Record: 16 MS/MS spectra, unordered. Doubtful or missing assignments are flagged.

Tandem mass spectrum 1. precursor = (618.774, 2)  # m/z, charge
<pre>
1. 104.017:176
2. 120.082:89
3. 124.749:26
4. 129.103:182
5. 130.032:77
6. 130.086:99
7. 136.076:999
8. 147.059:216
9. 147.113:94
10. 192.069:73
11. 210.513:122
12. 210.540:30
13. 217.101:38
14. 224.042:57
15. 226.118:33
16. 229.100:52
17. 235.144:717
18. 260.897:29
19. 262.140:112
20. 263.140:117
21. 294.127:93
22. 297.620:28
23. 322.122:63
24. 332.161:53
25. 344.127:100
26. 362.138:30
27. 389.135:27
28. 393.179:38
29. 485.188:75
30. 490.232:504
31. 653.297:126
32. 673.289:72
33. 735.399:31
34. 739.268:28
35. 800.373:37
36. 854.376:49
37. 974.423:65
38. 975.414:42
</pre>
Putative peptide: YVC[+71.0371]FYPMDK
Confidence: 0.90
Protein: Coproheme decarboxylase (chdC, P39645)
Explained peaks: 136.076 is imm. Y | 235.144 is a2 | 490.232 is y4 | 129.103 is y1-H2O | 653.297 is y5 | 263.140 is b2 | 262.140 is y2 | 344.127 is int(PMD) | 130.086 is y1-NH3 | 147.113 is y1 | 294.127 is int(C[+71.0371]F-CO) | 120.082 is imm. F | 485.188 is int(C[+71.0371]FY) | 974.423 is y7 | 322.122 is int(C[+71.0371]F) | 229.100 is int(PM) | 975.414 is b7 | 393.179 is y3 | 800.373 is y6

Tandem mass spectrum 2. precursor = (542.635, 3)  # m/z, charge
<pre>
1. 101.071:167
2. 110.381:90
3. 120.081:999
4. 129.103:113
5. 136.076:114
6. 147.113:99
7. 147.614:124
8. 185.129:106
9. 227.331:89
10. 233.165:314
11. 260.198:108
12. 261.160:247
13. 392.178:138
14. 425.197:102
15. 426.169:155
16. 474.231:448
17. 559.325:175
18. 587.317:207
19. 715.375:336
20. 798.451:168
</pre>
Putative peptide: RTESLQIFYDLLK
Confidence: 0.99
PTMs: none
Elemental formula: C75H120N18O22
Protein: DNA polymerase III subunit delta (holA, P54459)
Explained peaks: 120.081 is imm. F | 474.231 is b4 | 715.375 is b6 | 233.165 is int(IF-CO) | 261.160 is int(IF) | 587.317 is b5 | 559.325 is a5 | 101.071 is imm. Q | 426.169 is int(FYD) | 136.076 is imm. Y | 129.103 is y1-H2O | 260.198 is y2 | 147.113 is y1

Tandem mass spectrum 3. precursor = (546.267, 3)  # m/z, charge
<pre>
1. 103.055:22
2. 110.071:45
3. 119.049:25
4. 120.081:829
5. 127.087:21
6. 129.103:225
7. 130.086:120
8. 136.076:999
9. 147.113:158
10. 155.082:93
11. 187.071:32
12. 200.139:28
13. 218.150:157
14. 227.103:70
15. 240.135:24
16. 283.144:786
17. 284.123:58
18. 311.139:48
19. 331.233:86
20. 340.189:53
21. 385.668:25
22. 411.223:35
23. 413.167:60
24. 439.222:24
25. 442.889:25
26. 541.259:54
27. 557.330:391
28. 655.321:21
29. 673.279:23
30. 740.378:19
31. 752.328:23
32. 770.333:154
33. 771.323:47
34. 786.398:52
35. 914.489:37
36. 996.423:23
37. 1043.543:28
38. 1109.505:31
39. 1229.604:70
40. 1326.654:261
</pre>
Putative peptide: FYPGEEKNDPELAK
Confidence: 0.99
PTMs: none
Elemental formula: C74H109N17O25
Protein: Phosphoglycerate kinase (pgk, P40924)
Explained peaks: 136.076 is imm. Y | 120.081 is imm. F | 283.144 is a2 | 557.330 is y5 | 1326.654 is y12 | 129.103 is y1-H2O | 147.113 is y1 | 218.150 is y2 | 130.086 is y1-NH3 | 155.082 is int(PG) | 331.233 is y3 | 227.103 is int(PE) | 1229.604 is y11 | 413.167 is int(PGEE) | 284.123 is int(PGE) | 541.259 is int(PGEEK) | 340.189 is int(PEL) | 786.398 is y7 | 311.139 is b2 | 914.489 is y8 | 411.223 is int(PELA) | 187.071 is int(GE) | 1043.543 is y9 | 200.139 is y2-H2O | 442.889 is y12+++ | 127.087 is int(PG-CO)

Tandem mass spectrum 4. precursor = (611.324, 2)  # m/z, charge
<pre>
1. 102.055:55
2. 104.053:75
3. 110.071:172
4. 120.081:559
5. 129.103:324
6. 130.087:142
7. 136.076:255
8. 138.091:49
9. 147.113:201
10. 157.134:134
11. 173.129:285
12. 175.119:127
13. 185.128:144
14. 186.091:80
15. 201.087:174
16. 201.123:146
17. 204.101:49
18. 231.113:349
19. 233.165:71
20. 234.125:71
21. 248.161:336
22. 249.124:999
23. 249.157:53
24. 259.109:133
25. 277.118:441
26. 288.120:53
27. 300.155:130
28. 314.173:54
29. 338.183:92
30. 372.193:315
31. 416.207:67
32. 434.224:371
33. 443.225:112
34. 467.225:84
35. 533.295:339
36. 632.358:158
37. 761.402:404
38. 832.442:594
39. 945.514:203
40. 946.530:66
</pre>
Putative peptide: EFLAEVVGETK
Confidence: 0.99
PTMs: none
Elemental formula: C55H88N12O19
Protein: Spore coat protein E (cotE, P14016)
Explained peaks: 249.124 is a2 | 832.442 is y8 | 120.081 is imm. F | 277.118 is b2 | 761.402 is y7 | 434.224 is y4 | 533.295 is y5 | 248.161 is y2 | 129.103 is y1-H2O | 372.193 is b3-H2O | 945.514 is y9 | 147.113 is y1 | 201.087 is int(AE) | 632.358 is y6 | 185.128 is int(LA) | 130.087 is y1-NH3 | 157.134 is int(LA-CO) | 259.109 is b2-H2O | 300.155 is int(AEV) | 443.225 is b4-H2O | 416.207 is y4-H2O | 102.055 is a1 | 314.173 is int(LAE) | 288.120 is int(GET)

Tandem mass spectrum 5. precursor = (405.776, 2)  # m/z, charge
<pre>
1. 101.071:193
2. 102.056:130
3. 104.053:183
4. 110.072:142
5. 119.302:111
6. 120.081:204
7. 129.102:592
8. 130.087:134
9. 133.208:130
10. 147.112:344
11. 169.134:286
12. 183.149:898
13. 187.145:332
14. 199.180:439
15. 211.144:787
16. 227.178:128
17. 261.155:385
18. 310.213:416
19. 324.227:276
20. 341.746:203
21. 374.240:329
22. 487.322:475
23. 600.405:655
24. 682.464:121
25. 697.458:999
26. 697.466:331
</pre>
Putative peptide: IPLILNK
Confidence: 0.99
PTMs: none
Elemental formula: C39H71N9O9
Protein: Transcriptional regulator MtlR (mtlR, P96574)
Explained peaks: 697.458 is y6 | 183.149 is a2 | 211.144 is b2 | 600.405 is y5 | 129.102 is y1-H2O | 487.322 is y4 | 261.155 is y2 | 147.112 is y1 | 374.240 is y3 | 324.227 is b3 | 130.087 is y1-NH3

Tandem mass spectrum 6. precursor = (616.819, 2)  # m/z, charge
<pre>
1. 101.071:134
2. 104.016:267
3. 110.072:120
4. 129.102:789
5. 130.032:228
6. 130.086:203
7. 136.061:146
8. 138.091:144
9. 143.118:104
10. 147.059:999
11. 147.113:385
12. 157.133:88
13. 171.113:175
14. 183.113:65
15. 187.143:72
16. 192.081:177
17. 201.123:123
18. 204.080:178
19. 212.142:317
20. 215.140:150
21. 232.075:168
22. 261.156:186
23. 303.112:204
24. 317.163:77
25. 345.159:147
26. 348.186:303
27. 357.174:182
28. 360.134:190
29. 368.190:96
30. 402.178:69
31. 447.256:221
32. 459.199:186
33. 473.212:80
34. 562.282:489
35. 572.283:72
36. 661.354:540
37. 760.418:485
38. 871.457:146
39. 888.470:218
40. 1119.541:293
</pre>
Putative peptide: IGC[+71.0371]QVVDVSNK
Confidence: 0.90
Protein: Putative pyruvate, phosphate dikinase regulatory protein (yqfL, P54470)
Explained peaks: 129.102 is y1-H2O | 661.354 is y6 | 562.282 is y5 | 760.418 is y7 | 147.113 is y1 | 348.186 is y3 | 1119.541 is y10 | 447.256 is y4 | 888.470 is y8 | 303.112 is int(C[+71.0371]Q) | 130.086 is y1-NH3 | 360.134 is int(GC[+71.0371]Q) | 261.156 is y2 | 459.199 is int(GC[+71.0371]QV) | 204.080 is int(GC[+71.0371]-CO) | 171.113 is b2 | 232.075 is int(GC[+71.0371]) | 345.159 is b3 | 871.457 is y8-NH3 | 101.071 is imm. Q | 143.118 is a2 | 473.212 is b4 | 317.163 is a3 | 572.283 is b5 | 402.178 is int(C[+71.0371]QV)

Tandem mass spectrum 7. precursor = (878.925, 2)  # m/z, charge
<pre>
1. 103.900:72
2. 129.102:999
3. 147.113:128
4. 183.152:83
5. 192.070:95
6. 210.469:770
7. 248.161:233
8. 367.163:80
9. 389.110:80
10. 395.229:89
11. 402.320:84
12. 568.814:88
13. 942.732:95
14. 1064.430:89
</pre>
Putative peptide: KVDEITNETM(ox)GQFTK
Confidence: 0.60
Explained peaks: 129.102 is y1-H2O | 248.161 is y2 | 147.113 is y1 | 395.229 is y3

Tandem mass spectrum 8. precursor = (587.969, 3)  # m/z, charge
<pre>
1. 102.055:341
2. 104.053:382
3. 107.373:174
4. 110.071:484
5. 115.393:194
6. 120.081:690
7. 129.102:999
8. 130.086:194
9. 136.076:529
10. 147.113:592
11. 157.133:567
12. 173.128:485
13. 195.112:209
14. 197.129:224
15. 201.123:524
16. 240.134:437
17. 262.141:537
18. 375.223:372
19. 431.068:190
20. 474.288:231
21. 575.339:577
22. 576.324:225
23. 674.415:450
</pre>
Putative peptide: EKENVIDEMVTVLDK
Confidence: 0.90
PTMs: none
Elemental formula: C75H128N18O28S
Protein: PTS system fructose-specific EIIABC component (fruA, P71012)
Explained peaks: 129.102 is y1-H2O | 147.113 is y1 | 575.339 is y5 | 262.141 is y2 | 201.123 is int(VT) | 173.128 is int(VT-CO) | 674.415 is y6 | 240.134 is b2-H2O | 104.053 is imm. M | 375.223 is y3 | 102.055 is a1 | 474.288 is y4 | 130.086 is y1-NH3

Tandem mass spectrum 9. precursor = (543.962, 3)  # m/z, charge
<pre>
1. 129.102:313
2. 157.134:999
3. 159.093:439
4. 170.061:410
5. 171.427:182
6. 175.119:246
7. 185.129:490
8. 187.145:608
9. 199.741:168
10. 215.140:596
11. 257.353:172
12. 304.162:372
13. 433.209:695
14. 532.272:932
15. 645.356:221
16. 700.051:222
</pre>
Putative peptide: ALLETIGDATLVEER
Confidence: 0.90
PTMs: none
Elemental formula: C70H120N18O26
Protein: Pyrroline-5-carboxylate reductase 2 (proI, P54552)
Explained peaks: 157.134 is a2 | 532.272 is y4 | 433.209 is y3 | 187.145 is int(TI-CO) | 215.140 is int(TI) | 185.129 is b2 | 304.162 is y2 | 175.119 is y1 | 645.356 is y5

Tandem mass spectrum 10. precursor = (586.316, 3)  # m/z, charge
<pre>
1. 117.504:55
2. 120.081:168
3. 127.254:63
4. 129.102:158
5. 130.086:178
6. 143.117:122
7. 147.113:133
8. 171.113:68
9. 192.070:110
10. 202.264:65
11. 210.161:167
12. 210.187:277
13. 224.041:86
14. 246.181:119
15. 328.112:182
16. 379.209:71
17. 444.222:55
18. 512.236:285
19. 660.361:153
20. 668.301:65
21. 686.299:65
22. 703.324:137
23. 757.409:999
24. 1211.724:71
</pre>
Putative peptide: TTTGNVELAIPDDLAVK
Confidence: 0.90
PTMs: none
Elemental formula: C76H129N19O28
Protein: Uncharacterized protein YvlB (yvlB, O34628)
Explained peaks: 757.409 is y7 | 512.236 is int(PDDLA) | 328.112 is int(PDD) | 130.086 is y1-NH3 | 129.102 is y1-H2O | 660.361 is y6 | 703.324 is b7 | 147.113 is y1 | 143.117 is int(AV-CO) | 246.181 is y2 | 379.209 is y7++ | 171.113 is int(AV) | 686.299 is b7-NH3

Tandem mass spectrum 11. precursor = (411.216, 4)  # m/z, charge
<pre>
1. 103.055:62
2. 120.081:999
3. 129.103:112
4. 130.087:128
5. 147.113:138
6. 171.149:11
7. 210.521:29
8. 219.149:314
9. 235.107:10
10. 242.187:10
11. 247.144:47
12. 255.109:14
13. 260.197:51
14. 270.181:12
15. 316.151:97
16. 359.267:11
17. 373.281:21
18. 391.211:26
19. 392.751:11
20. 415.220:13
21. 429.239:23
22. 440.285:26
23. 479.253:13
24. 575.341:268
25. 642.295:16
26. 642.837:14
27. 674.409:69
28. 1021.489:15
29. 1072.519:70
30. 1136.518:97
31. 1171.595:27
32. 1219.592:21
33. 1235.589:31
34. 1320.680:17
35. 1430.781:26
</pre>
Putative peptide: FDRFM(ox)ALRDDVLK
Confidence: 0.90
PTMs: oxidation on M5
Elemental formula: C73H116N20O21S
Protein: Isoleucine--tRNA ligase (ileS, Q45477)
Explained peaks: 120.081 is imm. F | 147.113 is y1 | 130.087 is y1-NH3 | 129.103 is y1-H2O | 260.197 is y2 | 1430.781 is y12-CH4SO | 391.211 is a3 | 1219.592 is b10-CH4SO | 642.295 is b10++ | 359.267 is y3 | 235.107 is a2 | 242.187 is y2-H2O

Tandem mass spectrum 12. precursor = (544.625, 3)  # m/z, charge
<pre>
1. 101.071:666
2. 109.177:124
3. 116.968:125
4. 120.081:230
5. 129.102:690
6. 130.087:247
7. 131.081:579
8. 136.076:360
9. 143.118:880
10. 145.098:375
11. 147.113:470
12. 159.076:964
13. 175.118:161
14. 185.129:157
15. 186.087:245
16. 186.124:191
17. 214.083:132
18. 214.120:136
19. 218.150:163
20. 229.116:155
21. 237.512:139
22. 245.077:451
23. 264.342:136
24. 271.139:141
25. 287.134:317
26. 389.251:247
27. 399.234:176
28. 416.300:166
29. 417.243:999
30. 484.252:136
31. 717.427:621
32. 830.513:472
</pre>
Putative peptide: TGQTADEVLNTLNKK
Confidence: 0.90
PTMs: none
Elemental formula: C68H118N20O26
Protein: Acetate kinase (ackA, P37877)
Explained peaks: 159.076 is b2 | 129.102 is y1-H2O | 101.071 is imm. Q | 717.427 is y6 | 131.081 is a2 | 830.513 is y7 | 147.113 is y1 | 287.134 is b3 | 130.087 is y1-NH3 | 389.251 is y3

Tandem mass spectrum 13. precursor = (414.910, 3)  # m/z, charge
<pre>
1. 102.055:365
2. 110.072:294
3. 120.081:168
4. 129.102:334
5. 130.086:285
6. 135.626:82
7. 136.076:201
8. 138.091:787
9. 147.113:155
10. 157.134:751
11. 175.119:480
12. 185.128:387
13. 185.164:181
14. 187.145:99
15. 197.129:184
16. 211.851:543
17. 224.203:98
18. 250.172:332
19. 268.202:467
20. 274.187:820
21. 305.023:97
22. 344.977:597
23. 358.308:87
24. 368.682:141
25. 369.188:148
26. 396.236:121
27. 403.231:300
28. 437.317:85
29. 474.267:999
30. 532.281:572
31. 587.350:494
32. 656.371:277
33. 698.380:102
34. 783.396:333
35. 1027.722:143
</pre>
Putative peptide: RKEIELAEVR
Confidence: 0.99
PTMs: none
Elemental formula: C53H95N17O17
Protein: Uncharacterized protein YydD (yydD, Q45598)
Explained peaks: 474.267 is y4 | 274.187 is y2 | 587.350 is y5 | 175.119 is y1 | 102.055 is imm. E | 403.231 is y3 | 656.371 is b5 | 396.236 is b3-H2O | 698.380 is y6-H2O

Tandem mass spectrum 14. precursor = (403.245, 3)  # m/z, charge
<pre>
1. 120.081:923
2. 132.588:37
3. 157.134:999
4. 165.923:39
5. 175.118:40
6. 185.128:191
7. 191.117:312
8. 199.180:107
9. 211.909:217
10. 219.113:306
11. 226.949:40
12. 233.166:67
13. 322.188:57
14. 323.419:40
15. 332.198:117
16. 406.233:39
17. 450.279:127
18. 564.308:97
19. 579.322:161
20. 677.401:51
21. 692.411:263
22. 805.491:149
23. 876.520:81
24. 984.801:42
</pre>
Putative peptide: ALFAILEFRK
Confidence: 0.99
PTMs: none
Elemental formula: C59H94N14O13
Protein: Uncharacterized HTH-type transcriptional regulator YhgD (yhgD, P32398)
Explained peaks: 157.134 is a2 | 120.081 is imm. F | 191.117 is int(FA-CO) | 219.113 is int(FA) | 692.411 is y5 | 185.128 is b2 | 579.322 is y4 | 805.491 is y6 | 450.279 is y3 | 332.198 is b3 | 876.520 is y7

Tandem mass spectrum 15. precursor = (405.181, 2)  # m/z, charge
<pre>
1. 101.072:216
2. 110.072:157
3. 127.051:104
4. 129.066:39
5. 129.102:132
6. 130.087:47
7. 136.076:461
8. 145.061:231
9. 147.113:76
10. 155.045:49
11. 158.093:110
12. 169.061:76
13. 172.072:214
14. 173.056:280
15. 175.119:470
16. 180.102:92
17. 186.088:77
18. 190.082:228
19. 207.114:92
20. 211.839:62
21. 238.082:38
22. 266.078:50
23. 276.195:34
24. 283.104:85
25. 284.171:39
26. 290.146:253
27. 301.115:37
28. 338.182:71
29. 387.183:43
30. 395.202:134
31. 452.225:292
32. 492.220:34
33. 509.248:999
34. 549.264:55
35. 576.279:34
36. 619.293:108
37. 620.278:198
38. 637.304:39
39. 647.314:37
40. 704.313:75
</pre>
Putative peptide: DGQGGGYR
Confidence: 0.99
PTMs: none
Elemental formula: C32H48N12O13
Protein: DEAD-box ATP-dependent RNA helicase CshA (cshA, P96614)
Explained peaks: 509.248 is y5 | 175.119 is y1 | 136.076 is imm. Y | 452.225 is y4 | 173.056 is b2 | 145.061 is a2 | 101.072 is imm. Q | 172.072 is int(GGG) | 620.278 is y6-NH3 | 395.202 is y3 | 158.093 is y1-NH3 | 283.104 is b3-H2O | 186.088 is int(GQ) | 338.182 is y2 | 155.045 is b2-H2O | 637.304 is y6 | 301.115 is b3 | 492.220 is y5-NH3

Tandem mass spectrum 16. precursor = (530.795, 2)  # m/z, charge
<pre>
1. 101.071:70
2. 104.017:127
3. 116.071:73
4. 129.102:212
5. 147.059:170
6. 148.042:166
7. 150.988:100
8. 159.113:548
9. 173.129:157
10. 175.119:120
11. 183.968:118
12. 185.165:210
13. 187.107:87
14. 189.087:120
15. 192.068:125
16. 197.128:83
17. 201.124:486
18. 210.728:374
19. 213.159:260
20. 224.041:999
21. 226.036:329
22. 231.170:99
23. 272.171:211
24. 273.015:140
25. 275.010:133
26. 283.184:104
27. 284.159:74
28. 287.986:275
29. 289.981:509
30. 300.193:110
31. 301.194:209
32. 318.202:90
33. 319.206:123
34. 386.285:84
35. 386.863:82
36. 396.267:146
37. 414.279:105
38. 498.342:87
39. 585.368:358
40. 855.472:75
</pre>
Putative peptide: STLC[+71.0371]SLLPR
Confidence: 0.90
Protein: Uncharacterized ABC transporter ATP-binding protein YwjA (ywjA, P45861)
Explained peaks: 585.368 is y5 | 272.171 is y2 | 175.119 is y1 | 189.087 is b2 | 498.342 is y4 | 855.472 is y7-NH3 | 284.159 is b3-H2O

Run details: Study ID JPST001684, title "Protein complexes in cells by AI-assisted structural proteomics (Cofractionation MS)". organism=Bacillus subtilis subsp. subtilis str. 168. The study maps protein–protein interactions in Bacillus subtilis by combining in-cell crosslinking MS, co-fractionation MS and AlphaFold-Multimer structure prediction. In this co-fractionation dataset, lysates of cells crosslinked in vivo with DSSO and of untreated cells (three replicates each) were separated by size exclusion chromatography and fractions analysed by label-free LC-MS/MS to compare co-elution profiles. The protein sample was treated with trypsin for digestion. Recorded on Q Exactive.